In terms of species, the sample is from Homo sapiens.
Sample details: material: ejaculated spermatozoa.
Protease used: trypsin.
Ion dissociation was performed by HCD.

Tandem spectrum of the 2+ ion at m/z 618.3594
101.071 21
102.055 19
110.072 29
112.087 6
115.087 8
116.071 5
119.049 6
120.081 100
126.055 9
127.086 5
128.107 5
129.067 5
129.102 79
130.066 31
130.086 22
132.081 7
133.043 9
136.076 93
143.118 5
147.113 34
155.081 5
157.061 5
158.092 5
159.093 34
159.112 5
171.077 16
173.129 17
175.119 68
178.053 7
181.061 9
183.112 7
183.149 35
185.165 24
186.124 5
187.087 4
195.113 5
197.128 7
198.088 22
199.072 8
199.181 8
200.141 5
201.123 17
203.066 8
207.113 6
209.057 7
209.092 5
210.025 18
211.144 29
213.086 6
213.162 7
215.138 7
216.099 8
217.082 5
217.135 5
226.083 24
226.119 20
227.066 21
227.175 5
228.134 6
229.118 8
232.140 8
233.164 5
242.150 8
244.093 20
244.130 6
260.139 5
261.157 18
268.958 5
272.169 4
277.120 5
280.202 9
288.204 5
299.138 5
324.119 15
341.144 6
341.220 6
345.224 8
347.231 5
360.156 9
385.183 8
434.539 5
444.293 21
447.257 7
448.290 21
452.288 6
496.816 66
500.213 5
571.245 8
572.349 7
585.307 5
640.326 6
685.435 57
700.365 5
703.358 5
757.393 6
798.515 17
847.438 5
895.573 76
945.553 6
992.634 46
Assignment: QDPPILQVLGR - 99%
PTMs: none; Error: +0.7 ppm; Bond coverage: 9 of 10; From protein: Leucine-rich repeat-containing protein 43 (LRRC43, Q8N309); Location: 557-567; Order taken from the database: Q1-D2
Interpreted peaks: 895.573 y8; 175.119 y1; 496.816 y9²⁺; 685.435 y6; 992.634 y9; 226.083 b2-H2O; 227.066 b2-NH3; 448.290 y8²⁺; 101.071 a1; 444.293 y4; 244.093 b2; 798.515 y7; 324.119 b3-NH3; 345.224 y3; 216.099 a2; 232.140 y2; 572.349 y5; 341.144 b3; 112.087 Imm-R-NH3; 341.220 internal-LQV; 452.288 internal-PILQ; 158.092 y1-NH3